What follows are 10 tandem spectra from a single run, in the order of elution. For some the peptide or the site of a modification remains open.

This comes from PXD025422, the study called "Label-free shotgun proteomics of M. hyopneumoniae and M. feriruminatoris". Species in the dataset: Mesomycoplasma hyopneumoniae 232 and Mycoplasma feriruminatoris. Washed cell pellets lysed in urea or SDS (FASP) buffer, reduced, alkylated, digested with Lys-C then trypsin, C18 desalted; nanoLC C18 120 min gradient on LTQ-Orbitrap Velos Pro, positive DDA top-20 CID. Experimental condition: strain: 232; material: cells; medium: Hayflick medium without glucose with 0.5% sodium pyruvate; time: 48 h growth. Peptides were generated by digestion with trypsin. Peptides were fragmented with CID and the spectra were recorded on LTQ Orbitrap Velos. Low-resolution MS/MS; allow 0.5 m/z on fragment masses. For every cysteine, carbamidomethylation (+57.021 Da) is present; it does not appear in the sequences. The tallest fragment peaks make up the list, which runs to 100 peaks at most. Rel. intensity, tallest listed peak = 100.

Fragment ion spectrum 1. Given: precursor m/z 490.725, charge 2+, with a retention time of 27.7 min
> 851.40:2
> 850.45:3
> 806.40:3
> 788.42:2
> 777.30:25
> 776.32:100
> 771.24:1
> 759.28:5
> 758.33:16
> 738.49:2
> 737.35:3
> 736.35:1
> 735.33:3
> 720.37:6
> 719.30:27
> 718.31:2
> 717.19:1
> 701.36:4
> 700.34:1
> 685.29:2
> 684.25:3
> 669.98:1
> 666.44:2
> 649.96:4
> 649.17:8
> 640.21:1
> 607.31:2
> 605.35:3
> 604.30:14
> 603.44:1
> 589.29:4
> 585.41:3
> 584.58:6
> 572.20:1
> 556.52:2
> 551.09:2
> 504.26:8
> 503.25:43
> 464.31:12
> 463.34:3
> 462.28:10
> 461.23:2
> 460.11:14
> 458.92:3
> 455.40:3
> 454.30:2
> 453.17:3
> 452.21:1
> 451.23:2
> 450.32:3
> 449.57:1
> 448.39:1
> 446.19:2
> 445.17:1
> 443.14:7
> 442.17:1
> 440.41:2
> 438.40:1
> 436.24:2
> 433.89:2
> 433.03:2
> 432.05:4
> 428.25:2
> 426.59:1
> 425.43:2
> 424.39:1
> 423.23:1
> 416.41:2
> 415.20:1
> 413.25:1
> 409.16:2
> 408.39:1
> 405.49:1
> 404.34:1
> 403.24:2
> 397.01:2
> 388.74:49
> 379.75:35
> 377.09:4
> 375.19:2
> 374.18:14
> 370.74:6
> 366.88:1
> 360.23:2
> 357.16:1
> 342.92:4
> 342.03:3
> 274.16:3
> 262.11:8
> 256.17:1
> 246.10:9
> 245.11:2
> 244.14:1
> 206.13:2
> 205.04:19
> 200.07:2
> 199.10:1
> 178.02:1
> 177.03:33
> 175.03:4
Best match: GFGN[Deamidated]TEQAR
Certainty: very strong
Chemical formula: C40H61N13O16; Calculated monoisotopic mass: 979.4359 Da; Intensity explained: 73%; Neutral mass: 979.435 Da
Interpreted peaks:
776.32: y(7)
388.74: y(7)++
503.25: y(4)
379.75: y(7)-H2O++
177.03: a(2)
719.30: y(6)
777.30: y(7) iso1
205.04: b(2)
758.33: y(7)-H2O
374.18: y(3)
604.30: y(5)
460.11: b(5)-H2O
462.28: y(8)++
246.10: y(2)
504.26: y(4) iso1
262.11: b(3)
720.37: y(6) iso1
175.03: y(1)
377.09: b(4)
589.29: b(6)-H2O
701.36: y(6)-H2O
605.35: y(5) iso1
735.33: b(7)
806.40: b(8)
375.19: y(3) iso1
718.31: b(7)-NH3
736.35: b(7) iso1

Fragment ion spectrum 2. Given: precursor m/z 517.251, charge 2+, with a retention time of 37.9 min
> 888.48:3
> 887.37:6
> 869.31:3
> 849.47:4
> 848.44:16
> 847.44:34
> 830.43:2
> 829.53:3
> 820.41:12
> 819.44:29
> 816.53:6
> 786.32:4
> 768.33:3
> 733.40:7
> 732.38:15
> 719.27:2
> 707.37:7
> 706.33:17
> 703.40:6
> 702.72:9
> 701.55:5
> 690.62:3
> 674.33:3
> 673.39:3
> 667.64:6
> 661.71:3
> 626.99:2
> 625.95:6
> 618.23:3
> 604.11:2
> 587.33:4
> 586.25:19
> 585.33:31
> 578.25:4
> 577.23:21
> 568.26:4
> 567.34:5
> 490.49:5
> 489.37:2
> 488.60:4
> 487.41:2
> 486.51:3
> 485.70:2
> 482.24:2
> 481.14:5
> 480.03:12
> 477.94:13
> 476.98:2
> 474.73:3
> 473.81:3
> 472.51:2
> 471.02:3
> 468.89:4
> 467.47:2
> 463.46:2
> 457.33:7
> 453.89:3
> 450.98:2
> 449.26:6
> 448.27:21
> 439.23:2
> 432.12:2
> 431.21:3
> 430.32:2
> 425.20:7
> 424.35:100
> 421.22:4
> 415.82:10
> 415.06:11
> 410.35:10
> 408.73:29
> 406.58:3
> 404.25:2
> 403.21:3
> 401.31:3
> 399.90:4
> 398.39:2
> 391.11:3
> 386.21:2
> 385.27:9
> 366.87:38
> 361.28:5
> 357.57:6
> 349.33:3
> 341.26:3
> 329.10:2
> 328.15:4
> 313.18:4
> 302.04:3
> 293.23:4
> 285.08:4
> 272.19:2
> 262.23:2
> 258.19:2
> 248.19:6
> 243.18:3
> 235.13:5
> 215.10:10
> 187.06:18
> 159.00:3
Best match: GEN[Deamidated]FHSITK
Certainty: very strong
Chemical formula: C45H68N12O16; Calculated monoisotopic mass: 1032.4876 Da; Intensity explained: 45%; Neutral mass: 1032.487 Da
Interpreted peaks:
424.35: y(7)++
366.87: y(6)++
847.44: y(7)
585.33: y(5)
448.27: y(4)
586.25: b(5)
187.06: b(2)
848.44: y(7) iso1
732.38: y(6)
733.40: y(6) iso1
887.37: b(8)
248.19: y(2)
567.34: y(5)-H2O
361.28: y(3)
786.32: b(7)
587.33: b(5) iso1
285.08: b(3)-NH3
302.04: b(3)
768.33: b(7)-H2O
888.48: b(8) iso1

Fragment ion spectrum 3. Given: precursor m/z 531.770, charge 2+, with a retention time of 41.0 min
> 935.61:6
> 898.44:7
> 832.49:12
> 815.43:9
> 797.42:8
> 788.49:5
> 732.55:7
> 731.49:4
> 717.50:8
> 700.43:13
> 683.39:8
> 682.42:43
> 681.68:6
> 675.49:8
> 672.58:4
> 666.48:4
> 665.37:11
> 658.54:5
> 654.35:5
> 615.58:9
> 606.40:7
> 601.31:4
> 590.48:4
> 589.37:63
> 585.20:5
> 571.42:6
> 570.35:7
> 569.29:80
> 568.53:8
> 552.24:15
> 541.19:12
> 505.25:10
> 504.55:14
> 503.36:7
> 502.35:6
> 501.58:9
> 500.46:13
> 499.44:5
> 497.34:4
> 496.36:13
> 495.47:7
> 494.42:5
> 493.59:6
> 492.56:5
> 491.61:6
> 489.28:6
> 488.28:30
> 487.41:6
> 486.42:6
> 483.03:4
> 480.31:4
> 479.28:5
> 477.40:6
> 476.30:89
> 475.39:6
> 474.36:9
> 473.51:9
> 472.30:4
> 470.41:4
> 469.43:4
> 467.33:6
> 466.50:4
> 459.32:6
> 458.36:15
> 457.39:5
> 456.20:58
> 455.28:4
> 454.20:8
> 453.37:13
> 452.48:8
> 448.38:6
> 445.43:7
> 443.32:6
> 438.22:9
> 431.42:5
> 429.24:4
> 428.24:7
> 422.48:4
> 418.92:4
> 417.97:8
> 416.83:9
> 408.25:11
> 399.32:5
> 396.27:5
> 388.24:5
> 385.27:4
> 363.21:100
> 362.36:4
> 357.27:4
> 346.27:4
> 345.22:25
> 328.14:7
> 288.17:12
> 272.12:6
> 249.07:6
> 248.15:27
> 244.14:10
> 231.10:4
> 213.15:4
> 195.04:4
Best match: ETN[Deamidated]QLLDTK
Certainty: very strong
Chemical formula: C44H75N11O19; Calculated monoisotopic mass: 1061.5241 Da; Intensity explained: 53%; Neutral mass: 1061.525 Da
Interpreted peaks:
363.21: y(3)
476.30: y(4)
569.29: b(5)-H2O
589.37: y(5)
456.20: b(4)-H2O
682.42: b(6)-H2O
248.15: y(2)
345.22: y(3)-H2O
458.36: y(8)-H2O++ or y(4)-H2O
700.43: b(6) or y(6)-NH3
832.49: y(7)
416.83: y(7)++
815.43: b(7)
717.50: y(6)
797.42: b(7)-H2O
328.14: b(3)-H2O
898.44: b(8)-H2O
477.40: y(4) iso1
457.39: b(4)-H2O iso1
590.48: y(5) iso1
213.15: b(2)-H2O
231.10: b(2)

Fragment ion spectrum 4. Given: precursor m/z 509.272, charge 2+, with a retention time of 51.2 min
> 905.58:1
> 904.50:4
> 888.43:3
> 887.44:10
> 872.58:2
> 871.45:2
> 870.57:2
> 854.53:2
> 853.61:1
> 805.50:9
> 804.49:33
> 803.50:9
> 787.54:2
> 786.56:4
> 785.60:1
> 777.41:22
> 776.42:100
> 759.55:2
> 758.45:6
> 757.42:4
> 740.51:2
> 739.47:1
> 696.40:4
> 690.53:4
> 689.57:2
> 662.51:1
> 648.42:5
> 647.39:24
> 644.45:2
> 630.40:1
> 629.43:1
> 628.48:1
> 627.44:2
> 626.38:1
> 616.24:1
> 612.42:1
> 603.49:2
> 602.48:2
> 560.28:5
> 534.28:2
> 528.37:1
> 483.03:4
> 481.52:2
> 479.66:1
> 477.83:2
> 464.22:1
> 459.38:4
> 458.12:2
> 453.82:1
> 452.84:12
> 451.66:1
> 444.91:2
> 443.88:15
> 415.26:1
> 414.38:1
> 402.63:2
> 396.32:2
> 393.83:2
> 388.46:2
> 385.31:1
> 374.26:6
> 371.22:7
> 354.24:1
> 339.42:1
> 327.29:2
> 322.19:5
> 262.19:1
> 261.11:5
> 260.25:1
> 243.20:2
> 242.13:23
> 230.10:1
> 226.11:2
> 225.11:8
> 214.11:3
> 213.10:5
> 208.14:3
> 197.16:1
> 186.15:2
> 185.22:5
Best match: LQESWINK
Certainty: very strong
Chemical formula: C46H72N12O14; Calculated monoisotopic mass: 1016.5291 Da; Intensity explained: 62%; Neutral mass: 1016.529 Da
Interpreted peaks:
776.42: y(6)
647.39: y(5)
242.13: b(2)
777.41: y(6) iso1
443.88: y(7)-H2O++
452.84: y(7)++
887.44: y(7)-NH3
225.11: b(2)-NH3
371.22: b(3)
758.45: y(6)-H2O
374.26: y(3)
648.42: y(5) iso1
560.28: y(4)
261.11: y(2)
904.50: y(7)
757.42: b(6)
888.43: y(7)-NH3 iso1
759.55: y(6)-H2O iso1
644.45: b(5)
871.45: b(7)
905.58: y(7) iso1

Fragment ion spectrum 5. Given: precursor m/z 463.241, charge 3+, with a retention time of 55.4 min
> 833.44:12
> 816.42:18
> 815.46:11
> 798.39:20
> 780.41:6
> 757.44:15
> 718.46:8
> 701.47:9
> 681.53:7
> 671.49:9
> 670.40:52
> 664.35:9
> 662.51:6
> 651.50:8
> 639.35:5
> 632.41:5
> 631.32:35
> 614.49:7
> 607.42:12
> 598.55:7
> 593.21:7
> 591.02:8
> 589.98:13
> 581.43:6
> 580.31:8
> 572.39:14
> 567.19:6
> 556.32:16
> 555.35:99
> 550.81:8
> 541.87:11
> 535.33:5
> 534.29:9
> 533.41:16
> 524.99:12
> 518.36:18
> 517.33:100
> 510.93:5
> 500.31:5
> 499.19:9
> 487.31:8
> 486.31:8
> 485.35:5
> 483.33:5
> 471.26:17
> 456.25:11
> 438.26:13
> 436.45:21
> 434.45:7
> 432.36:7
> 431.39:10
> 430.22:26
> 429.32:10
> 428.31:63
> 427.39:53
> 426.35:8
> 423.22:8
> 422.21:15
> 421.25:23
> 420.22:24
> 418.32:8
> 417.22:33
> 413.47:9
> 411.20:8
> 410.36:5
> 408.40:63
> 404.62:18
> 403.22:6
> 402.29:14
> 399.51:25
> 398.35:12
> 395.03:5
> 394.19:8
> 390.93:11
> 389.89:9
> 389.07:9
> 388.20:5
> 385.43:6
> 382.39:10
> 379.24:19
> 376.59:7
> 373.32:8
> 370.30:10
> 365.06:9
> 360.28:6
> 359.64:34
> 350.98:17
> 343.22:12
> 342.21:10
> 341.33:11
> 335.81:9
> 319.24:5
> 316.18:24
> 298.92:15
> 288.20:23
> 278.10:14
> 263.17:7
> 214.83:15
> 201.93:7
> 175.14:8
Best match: RWLVDSNN[Deamidated]NIR
Certainty: moderate
Alternatives: RWLVDSNNN[Deamidated]IR (very weak)
Neutral mass: 1386.701 Da
Interpreted peaks, assuming the first:
517.33: y(4)
555.35: b(4)
428.31: a(3)
427.39: b(7)-H2O++
670.40: b(5)
631.32: y(5)
359.64: y(6)++
417.22: y(7)++
316.18: y(5)++
288.20: y(2)
436.45: b(7)++
379.24: b(6)++
518.36: y(4) iso1
556.32: b(4) iso1
757.44: b(6)
402.29: y(3)
438.26: b(3)-H2O
607.42: b(10)++ or y(10)-H2O++
343.22: b(2)
833.44: y(7)
456.25: b(3)
335.81: b(5)++
671.49: b(5) iso1
550.81: b(9)++
175.14: y(1)
632.41: y(5) iso1

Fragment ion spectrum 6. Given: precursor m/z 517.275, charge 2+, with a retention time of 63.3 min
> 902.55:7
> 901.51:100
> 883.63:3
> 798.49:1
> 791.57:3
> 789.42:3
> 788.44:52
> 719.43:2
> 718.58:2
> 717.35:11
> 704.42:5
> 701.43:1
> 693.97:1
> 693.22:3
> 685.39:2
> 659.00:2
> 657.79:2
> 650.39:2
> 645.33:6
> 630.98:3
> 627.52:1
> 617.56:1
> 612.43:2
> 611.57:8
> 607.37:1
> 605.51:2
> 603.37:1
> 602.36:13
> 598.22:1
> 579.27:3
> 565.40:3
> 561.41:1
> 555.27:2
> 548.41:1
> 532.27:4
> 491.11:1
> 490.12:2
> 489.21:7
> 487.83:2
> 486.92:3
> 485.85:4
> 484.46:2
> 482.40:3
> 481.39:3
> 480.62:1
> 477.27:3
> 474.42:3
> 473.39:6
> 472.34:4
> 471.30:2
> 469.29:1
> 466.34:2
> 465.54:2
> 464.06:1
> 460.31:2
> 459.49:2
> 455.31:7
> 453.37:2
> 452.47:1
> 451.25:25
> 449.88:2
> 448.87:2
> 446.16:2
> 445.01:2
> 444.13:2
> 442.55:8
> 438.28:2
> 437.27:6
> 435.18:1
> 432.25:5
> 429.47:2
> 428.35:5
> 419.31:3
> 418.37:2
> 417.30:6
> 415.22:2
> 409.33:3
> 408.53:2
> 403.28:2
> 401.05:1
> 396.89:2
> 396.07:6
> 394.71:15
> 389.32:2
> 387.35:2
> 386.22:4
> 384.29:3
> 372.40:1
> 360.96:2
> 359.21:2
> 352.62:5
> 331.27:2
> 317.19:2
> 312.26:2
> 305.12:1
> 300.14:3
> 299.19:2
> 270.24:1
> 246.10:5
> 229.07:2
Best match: RLNAFDALN
Certainty: very strong
Chemical formula: C45H72N14O14; Calculated monoisotopic mass: 1032.5352 Da; Intensity explained: 56%; Neutral mass: 1032.535 Da
Interpreted peaks:
901.51: b(8)
788.44: b(7)
451.25: b(8)++
394.71: b(7)++
602.36: b(5)
717.35: b(6)
455.31: b(4)
902.55: b(8) iso1
437.27: b(4)-H2O
246.10: y(2)
432.25: y(4)
579.27: y(5)
384.29: b(3)
300.14: y(3)-NH3
789.42: b(7) iso1
650.39: y(6)
603.37: b(5) iso1

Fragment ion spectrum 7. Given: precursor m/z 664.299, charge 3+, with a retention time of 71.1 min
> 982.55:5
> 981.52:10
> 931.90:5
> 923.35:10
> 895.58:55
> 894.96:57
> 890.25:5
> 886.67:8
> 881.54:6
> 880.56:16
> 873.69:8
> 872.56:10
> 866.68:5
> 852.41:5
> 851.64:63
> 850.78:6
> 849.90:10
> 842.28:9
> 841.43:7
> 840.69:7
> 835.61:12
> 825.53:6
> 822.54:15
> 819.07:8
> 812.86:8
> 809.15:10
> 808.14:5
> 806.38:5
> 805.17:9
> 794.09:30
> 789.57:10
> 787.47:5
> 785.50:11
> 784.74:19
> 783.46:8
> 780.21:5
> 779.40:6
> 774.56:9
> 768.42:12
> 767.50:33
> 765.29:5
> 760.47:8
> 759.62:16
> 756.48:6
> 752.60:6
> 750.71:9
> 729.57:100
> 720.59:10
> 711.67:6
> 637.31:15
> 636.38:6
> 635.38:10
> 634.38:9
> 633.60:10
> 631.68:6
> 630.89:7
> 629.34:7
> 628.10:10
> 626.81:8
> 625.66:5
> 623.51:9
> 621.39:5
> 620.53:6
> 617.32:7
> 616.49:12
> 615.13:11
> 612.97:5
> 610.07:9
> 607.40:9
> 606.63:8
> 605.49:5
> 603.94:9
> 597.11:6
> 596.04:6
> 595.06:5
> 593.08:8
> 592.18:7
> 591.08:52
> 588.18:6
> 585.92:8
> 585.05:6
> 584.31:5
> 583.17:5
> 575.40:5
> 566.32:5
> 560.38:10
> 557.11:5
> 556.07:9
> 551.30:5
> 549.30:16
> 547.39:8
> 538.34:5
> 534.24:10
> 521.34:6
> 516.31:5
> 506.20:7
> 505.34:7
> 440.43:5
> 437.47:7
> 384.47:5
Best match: DSSDEPEHITIDFAEGTK
Certainty: very strong
Chemical formula: C84H127N21O35; Calculated monoisotopic mass: 1989.8803 Da; Intensity explained: 34%; Neutral mass: 1989.875 Da
Interpreted peaks:
729.57: y(13)++
851.64: y(15)++
894.96: y(16)++
767.50: y(7)
794.09: y(14)++
880.56: y(8)
768.42: y(7) iso1
616.49: y(11)++
981.52: y(9)
872.56: b(16)++
534.24: b(5)
635.38: y(6)-NH3
505.34: y(5)
881.54: y(8) iso1
982.55: y(9) iso1

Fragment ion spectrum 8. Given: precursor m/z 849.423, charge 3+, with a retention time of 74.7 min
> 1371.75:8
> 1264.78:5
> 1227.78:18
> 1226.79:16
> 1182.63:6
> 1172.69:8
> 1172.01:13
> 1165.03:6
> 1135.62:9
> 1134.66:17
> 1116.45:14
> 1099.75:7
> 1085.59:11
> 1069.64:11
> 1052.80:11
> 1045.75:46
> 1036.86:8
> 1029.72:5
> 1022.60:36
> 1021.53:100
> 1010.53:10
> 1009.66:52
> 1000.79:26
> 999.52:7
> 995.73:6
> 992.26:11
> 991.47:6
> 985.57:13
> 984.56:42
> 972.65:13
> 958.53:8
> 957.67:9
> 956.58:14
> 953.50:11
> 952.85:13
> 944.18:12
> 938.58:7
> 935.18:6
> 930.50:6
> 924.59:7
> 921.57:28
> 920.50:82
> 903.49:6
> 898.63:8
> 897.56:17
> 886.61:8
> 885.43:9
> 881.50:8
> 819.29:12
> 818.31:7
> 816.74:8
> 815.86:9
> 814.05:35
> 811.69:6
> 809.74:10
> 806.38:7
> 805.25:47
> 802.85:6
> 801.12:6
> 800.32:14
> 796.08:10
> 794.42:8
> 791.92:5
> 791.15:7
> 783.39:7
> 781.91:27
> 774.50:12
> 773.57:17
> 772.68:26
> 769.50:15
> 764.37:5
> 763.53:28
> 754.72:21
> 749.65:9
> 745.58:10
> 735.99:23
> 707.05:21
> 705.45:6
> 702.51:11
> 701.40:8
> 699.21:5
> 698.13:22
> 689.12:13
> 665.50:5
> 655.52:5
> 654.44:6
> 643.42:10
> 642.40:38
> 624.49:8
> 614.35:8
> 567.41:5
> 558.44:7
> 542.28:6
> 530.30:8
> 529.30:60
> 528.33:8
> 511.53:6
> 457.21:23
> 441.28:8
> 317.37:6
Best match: KAEGAPSQQSPTTELTN[Deamidated]YLPDLGK
Certainty: strong
Chemical formula: C110H176N28O41; Calculated monoisotopic mass: 2545.2548 Da; Intensity explained: 50%; Neutral mass: 2545.247 Da
Interpreted peaks:
1021.53: y(9)
920.50: y(8)
529.30: y(5)
1009.66: b(19)++
1045.75: y(19)++
984.56: b(10)
642.40: y(6)
1022.60: y(9) iso1
814.05: b(16)++
921.57: y(8) iso1
763.53: b(15)++
781.91: y(14)++
457.21: b(5)
707.05: b(14)++
1134.66: y(10)
897.56: b(9)
769.50: b(8)
985.57: b(10) iso1
1172.01: b(22)++
643.42: y(6) iso1
1135.62: y(10) iso1
530.30: y(5) iso1
898.63: b(9) iso1
1182.63: b(12)
317.37: y(3)
903.49: y(8)-NH3

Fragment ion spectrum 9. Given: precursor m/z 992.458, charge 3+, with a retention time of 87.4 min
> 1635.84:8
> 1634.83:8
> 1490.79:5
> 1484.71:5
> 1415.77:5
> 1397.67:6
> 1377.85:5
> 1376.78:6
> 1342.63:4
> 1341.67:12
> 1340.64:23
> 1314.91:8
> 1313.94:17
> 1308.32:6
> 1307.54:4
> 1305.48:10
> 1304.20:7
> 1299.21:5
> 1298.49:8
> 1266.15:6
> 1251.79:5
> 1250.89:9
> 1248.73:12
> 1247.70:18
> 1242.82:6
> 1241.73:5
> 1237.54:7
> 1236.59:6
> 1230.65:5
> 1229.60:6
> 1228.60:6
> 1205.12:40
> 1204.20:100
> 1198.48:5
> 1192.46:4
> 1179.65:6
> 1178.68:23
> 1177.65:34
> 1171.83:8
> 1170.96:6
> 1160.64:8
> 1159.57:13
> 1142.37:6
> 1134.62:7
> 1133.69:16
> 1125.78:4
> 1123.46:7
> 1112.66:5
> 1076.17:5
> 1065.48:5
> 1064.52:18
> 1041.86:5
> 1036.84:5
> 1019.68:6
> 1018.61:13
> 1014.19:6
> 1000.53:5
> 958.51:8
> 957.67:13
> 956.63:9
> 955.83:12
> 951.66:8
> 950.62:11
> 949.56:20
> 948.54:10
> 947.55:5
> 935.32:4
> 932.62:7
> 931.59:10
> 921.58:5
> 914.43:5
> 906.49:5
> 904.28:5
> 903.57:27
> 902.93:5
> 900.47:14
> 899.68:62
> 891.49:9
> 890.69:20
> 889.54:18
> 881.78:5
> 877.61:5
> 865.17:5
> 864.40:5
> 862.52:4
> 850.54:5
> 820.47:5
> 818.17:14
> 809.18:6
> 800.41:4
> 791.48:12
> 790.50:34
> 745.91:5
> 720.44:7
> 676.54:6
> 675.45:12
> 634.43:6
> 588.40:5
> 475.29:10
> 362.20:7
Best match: DNKFESEVDIYGSNENDEVDSLLTNK via the M+1 peak
Certainty: very strong
Chemical formula: C125H192N32O52; Calculated monoisotopic mass: 2973.3363 Da; Intensity explained: 49%; Neutral mass: 2974.352 Da (M+1 peak)
Interpreted peaks:
899.68: y(16)++
1177.65: b(10)
790.50: y(7)
1178.68: b(10) iso1
1340.64: b(11)
949.56: b(8)
890.69: y(16)-H2O++
889.54: y(8)
1247.70: y(11)
1064.52: b(9)
1133.69: y(10)
818.17: y(15)++
1159.57: b(10)-H2O
1018.61: y(9)
1341.67: b(11) iso1
675.45: y(6)
1248.73: y(11) iso1
955.83: y(17)++
791.48: y(7) iso1
950.62: b(8) iso1
475.29: y(4) or b(8)++
1250.89: b(22)++
1635.84: y(15) iso1
1634.83: y(15)
1134.62: y(10) iso1
362.20: y(3)
1376.78: y(12)
1397.67: b(12)
634.43: b(5)
1019.68: y(9) iso1
676.54: y(6) iso1
745.91: y(13)++
1490.79: y(13)
850.54: b(7)
1377.85: y(12) iso1
864.40: b(15)++
1484.71: b(13)
588.40: y(5)
1065.48: b(9) iso1

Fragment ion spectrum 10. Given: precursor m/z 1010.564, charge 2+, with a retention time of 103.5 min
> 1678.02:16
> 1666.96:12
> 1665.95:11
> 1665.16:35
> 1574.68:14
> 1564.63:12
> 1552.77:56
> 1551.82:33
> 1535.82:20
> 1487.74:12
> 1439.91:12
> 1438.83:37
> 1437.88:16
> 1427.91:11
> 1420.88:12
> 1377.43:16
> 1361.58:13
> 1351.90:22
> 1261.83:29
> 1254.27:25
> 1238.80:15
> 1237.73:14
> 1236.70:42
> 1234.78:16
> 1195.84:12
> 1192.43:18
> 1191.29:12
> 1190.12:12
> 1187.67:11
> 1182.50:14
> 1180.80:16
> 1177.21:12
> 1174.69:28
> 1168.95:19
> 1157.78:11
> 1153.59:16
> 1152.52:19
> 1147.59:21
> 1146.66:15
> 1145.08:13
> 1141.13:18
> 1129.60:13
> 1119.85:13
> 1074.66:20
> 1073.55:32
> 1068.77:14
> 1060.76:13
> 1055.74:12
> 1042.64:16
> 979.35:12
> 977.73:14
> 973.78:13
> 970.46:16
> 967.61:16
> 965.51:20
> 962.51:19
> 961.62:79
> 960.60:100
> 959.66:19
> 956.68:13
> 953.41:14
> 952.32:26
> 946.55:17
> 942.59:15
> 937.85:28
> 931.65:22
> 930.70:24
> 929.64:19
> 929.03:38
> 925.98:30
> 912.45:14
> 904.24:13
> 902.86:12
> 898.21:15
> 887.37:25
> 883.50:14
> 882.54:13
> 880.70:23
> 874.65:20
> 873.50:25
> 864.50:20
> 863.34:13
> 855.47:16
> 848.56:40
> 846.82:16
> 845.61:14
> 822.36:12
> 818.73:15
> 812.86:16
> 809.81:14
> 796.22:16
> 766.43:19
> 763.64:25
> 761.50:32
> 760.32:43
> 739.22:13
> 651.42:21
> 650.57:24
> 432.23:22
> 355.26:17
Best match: QLIINSN[Deamidated]YISLSQILGDK
Certainty: moderate
Alternatives: QLIINSNYISLSQILGDK via the M+1 peak (very weak)
Neutral mass: 2019.113 Da
Interpreted peaks, assuming the first:
960.60: y(9)
961.62: y(9) iso1
1552.77: y(14)
760.32: y(7)
1236.70: y(11)
1438.83: y(13)
1073.55: y(10)
873.50: y(8)
1351.90: y(12)
432.23: y(4)
1147.59: b(10)
1074.66: y(10) iso1
766.43: b(7)-H2O
355.26: b(3)
946.55: y(17)++
1042.64: b(9)-H2O
855.47: y(8)-H2O
1237.73: y(11) iso1
1129.60: b(10)-H2O
1060.76: b(9)
1439.91: y(13) iso1